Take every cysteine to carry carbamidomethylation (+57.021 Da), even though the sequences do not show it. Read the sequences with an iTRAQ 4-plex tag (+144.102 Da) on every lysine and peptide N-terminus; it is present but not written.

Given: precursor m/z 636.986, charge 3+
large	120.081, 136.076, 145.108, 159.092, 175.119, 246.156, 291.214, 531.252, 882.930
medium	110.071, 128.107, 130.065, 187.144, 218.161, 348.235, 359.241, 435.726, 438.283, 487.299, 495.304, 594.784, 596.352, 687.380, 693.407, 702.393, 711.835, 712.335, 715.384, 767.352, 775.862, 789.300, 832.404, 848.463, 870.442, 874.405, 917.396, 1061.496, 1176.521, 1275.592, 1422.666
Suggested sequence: no confident match
Precursor neutral mass: 1907.936 Da

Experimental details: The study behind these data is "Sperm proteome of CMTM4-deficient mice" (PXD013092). Taxon: Mus musculus. Sample conditions: material: sperm; itraq mix: Cmtm4 knockout and wild type. Protein digestion was performed with trypsin. Instrument = Q Exactive.